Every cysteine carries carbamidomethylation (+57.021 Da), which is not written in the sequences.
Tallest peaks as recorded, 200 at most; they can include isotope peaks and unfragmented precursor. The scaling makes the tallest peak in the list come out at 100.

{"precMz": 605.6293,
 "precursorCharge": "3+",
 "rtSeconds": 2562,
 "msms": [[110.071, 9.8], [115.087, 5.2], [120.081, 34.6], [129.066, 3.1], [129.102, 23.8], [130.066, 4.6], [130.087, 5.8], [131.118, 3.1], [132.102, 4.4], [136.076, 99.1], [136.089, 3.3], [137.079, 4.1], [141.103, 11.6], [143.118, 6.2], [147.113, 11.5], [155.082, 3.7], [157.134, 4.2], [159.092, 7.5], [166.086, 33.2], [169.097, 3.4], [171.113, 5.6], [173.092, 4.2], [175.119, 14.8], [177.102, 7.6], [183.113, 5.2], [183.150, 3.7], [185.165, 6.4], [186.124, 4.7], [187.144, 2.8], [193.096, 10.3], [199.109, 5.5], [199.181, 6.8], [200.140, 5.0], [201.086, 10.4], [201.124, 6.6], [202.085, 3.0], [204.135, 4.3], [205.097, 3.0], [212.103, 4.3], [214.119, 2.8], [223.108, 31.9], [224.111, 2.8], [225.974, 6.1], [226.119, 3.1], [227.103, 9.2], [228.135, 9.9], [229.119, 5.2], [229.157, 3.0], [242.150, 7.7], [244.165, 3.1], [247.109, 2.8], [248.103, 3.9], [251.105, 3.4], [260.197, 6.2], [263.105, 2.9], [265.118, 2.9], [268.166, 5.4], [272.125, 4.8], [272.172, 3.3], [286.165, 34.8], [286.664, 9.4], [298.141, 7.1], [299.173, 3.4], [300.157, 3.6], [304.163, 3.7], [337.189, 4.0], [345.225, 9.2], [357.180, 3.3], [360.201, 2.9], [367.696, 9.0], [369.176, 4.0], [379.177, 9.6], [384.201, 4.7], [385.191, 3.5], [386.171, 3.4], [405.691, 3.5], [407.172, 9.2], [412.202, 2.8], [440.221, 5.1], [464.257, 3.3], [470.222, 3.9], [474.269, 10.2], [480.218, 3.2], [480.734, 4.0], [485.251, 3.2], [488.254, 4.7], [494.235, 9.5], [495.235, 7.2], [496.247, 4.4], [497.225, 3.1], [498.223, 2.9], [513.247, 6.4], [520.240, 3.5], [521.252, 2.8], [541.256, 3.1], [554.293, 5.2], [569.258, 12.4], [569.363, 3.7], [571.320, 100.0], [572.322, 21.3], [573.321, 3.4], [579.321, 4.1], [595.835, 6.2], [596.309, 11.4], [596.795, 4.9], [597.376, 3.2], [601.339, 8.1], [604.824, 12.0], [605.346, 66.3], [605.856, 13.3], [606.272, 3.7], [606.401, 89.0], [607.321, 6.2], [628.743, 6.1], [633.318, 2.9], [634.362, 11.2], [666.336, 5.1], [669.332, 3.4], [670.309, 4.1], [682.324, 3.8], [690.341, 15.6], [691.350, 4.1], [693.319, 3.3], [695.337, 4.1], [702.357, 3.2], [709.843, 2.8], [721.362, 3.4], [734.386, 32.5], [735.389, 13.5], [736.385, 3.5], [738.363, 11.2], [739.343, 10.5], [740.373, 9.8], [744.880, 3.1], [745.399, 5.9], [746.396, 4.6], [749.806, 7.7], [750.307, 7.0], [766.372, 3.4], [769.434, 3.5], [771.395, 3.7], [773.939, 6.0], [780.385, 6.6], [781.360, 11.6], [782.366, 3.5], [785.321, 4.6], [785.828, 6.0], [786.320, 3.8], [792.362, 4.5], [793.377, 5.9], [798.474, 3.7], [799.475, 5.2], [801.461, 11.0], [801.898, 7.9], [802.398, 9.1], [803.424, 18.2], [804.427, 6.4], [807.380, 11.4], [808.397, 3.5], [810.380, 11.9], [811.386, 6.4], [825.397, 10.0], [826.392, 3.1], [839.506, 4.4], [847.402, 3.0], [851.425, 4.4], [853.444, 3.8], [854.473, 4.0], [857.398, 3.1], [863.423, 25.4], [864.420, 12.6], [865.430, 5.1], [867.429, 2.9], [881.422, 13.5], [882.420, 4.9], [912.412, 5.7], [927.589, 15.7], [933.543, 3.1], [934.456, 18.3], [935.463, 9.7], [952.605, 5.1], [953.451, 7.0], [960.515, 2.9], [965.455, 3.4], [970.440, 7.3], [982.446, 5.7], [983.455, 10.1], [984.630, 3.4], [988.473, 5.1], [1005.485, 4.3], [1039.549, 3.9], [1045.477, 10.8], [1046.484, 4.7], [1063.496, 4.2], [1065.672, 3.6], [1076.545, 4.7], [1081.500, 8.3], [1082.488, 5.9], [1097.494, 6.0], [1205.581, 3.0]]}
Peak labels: b2 129.066, immonium Y 136.076, immonium Y isotope 137.079, immonium W 159.092, y1 175.119, internal-AAA 214.119, b3 226.119, internal-EAA 272.125, y5(2+) 286.165, y5(2+) isotope 286.664, internal-PEA 298.141, internal-EAV 300.157, y3 345.225, y6(2+) 367.696, internal-PEAA 369.176, internal-PWT 385.191, b4 412.202, y4 474.269, a5 485.251, b5 513.247, y5-17 554.293, internal-PEAAAE 569.258, y5 571.320, y5 isotope 572.322, y5 2nd isotope 573.321, internal-PWTPEA 682.324, y6 734.386, y6 isotope 735.389, b7 739.343, b8-18 792.362, b8 810.380, b8 isotope 811.386, y7 863.423, y7 isotope 864.420, y7 2nd isotope 865.430, b9 881.422, b9 isotope 882.420, y8 934.456, y8 isotope 935.463, y9-17 988.473, b11-18 1063.496, y10 1076.545, b11 1081.500, y11 1205.581
Putative IDs:
* AGPWTPEAAAEYPEAVR [99%]
Modifications: none
Share of listed intensity explained: 34%
Cleavages seen: 14 of 16
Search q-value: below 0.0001
Taxon: Scophthalmus maximus
Measured neutral mass: 1813.866 Da

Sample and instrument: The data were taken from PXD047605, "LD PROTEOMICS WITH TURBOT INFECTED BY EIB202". Sample species: Scophthalmus maximus. The sample: material: liver lipid droplets; time: 48 hours post-injection; treatment: PBS injection (control). Protease for the digest: trypsin. Which instrument and fragmentation? Q Exactive HF and HCD.